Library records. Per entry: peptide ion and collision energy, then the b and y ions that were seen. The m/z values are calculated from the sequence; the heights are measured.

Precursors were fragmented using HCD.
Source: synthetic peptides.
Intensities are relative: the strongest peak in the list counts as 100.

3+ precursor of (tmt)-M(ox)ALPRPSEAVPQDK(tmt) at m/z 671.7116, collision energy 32
358.7107:50 (y4++), 376.2757:65 (y1)
377.2056:5 (b1), 407.7440:17 (b5++)
408.2448:13 (y5++), 448.2427:3 (b2)
491.3027:13 (y2), 561.3268:12 (b3)
564.3077:10 (b8++), 599.8262:9 (b9++)
600.3271:8 (y9++), 619.3613:7 (y3)
649.3604:29 (b10++), 658.3796:4 (b4)
697.8868:2 (b11++), 716.4140:100 (y4)
726.9041:13 (y11++), 761.9161:3 (b12++)
783.4460:9 (y12++), 815.4824:8 (y5)
818.9647:31 (y13++), 886.5195:9 (y6)
1198.6451:3 (b9), 1199.6470:15 (y9)
1297.7136:12 (b10)

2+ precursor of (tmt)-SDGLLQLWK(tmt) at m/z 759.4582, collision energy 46
317.2022:28 (b1), 376.2757:66 (y1)
432.2292:100 (b2), 489.2506:91 (b3)
562.3550:40 (y2), 601.3608:5 (y8++)
602.3347:96 (b4), 675.4391:14 (y3)
715.4188:47 (b5), 803.4977:5 (y4)
843.4774:37 (b6), 916.5817:3 (y5)
956.5614:5 (b7), 1086.6873:1 (y7)

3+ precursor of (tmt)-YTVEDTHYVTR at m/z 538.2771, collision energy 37
175.1190:14 (y1), 276.1666:6 (y2)
338.1823:20 (y5++), 375.2350:21 (y3)
388.7061:6 (y6++), 393.2336:12 (b1)
494.2812:28 (b2), 538.2984:100 (y4)
593.3496:21 (b3), 675.3573:18 (y5)
722.3922:15 (b4), 776.4050:8 (y6)
837.4192:55 (b5), 891.4319:7 (y7)
938.4669:17 (b6), 1020.4745:6 (y8)
1119.5430:2 (y9), 1220.5906:2 (y10)

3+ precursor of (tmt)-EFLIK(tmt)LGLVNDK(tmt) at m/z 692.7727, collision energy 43
359.2128:82 (b1), 376.2757:100 (y1)
491.3027:18 (y2), 506.2812:92 (b2)
545.3572:26 (b5++), 601.8993:14 (b6++)
605.3456:34 (y3), 619.3653:99 (b3)
630.4100:33 (b7++), 686.9520:9 (b8++)
704.4140:27 (y4), 729.4764:5 (y9++)
732.4493:45 (b4), 736.4863:2 (b9++)
786.0184:2 (y10++), 793.5078:4 (b10++)
817.4981:7 (y5), 851.0212:4 (b11++)
859.5527:2 (y11++), 874.5195:30 (y6)
987.6036:19 (y7), 1089.7073:5 (b5)
1202.7913:2 (b6), 1259.8127:3 (b7)
1344.8615:2 (y8)

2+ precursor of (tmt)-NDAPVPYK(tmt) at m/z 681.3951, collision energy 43
344.2131:19 (b1), 376.2757:40 (y1)
459.2401:100 (b2), 530.2772:38 (b3)
539.3391:10 (y2), 627.3300:25 (b4)
636.3918:71 (y3), 726.3984:15 (b5)
735.4603:4 (y4), 832.5130:5 (y5)
903.5501:2 (y6)

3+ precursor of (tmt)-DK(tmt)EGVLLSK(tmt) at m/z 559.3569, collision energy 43
345.1971:42 (b1), 351.7312:8 (b2++)
376.2757:43 (y1), 416.2525:42 (b3++)
444.7632:99 (b4++), 463.3078:94 (y2)
494.2974:100 (b5++), 550.8394:71 (b6++)
576.3918:63 (y3), 607.3815:21 (b7++)
650.8975:4 (b8++), 666.4368:27 (y8++)
689.4759:38 (y4), 702.4550:4 (b2)
788.5443:5 (y5), 831.4976:12 (b3)
845.5658:16 (y6), 888.5191:11 (b4)
974.6083:7 (y7), 987.5875:14 (b5)
1100.6716:9 (b6), 1213.7556:3 (b7)

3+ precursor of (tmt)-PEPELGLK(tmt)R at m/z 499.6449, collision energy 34
175.1190:20 (y1), 408.2869:100 (y5++)
456.2656:43 (b2), 521.3345:70 (y7++)
585.8558:3 (y8++), 661.9078:33 (b8++)
682.3609:47 (b4), 852.4664:7 (b6)

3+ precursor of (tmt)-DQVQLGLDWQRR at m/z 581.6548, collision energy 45
175.1190:55 (y1), 323.1826:26 (y4++)
331.2201:2 (y2), 345.1971:41 (b1)
380.6961:1 (y5++), 459.2786:2 (y3)
465.7488:1 (y7++), 473.2557:100 (b2)
522.2909:2 (y8++), 586.3202:4 (y9++)
645.3580:6 (y4), 699.8837:1 (y11++)
700.3827:30 (b4), 760.3849:1 (y5)
813.4668:5 (b5), 870.4882:10 (b6)
873.4689:2 (y6), 930.4904:2 (y7)
983.5723:3 (b7), 1043.5745:1 (y8)
1098.5992:2 (b8)

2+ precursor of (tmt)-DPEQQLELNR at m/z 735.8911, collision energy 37
175.1190:18 (y1), 289.1619:4 (y2)
345.1971:72 (b1), 402.2459:15 (y3)
442.2499:3 (b2), 531.2885:5 (y4)
563.7962:2 (y9++), 571.2925:15 (b3)
644.3726:6 (y5), 699.3511:12 (b4)
772.4312:4 (y6), 827.4097:19 (b5)
900.4897:12 (y7), 940.4937:8 (b6)
1029.5323:4 (y8), 1069.5364:15 (b7)
1126.5851:100 (y9), 1182.6204:3 (b8)
1296.6633:4 (b9)

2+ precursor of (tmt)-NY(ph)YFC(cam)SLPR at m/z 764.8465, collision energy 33
175.1190:29 (y1), 272.1717:100 (y2)
344.2131:26 (b1), 385.2558:25 (y3)
472.2878:23 (y4), 587.2428:19 (b2)
632.3185:17 (y5), 750.3062:33 (b3)
779.3868:13 (y6), 897.3745:29 (b4)
942.4502:19 (y7), 1057.4052:19 (b5)
1144.4373:17 (b6), 1185.4799:12 (y8)
1257.5212:20 (b7)

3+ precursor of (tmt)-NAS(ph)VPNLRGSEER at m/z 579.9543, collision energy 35
175.1190:65 (y1), 304.1616:100 (y2)
344.2131:14 (b1), 415.2502:10 (b2)
423.7250:7 (y7++), 433.2041:2 (y3)
520.2361:4 (y4), 529.2729:37 (y9++)
577.2576:32 (y5), 578.8071:35 (y10++)
717.8506:5 (b11++)

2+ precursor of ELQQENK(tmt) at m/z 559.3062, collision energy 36
243.1339:6 (b2), 371.1925:7 (b3)
376.2757:56 (y1), 490.3187:100 (y2)
619.3613:86 (y3), 747.4199:71 (y4)
875.4784:7 (y5)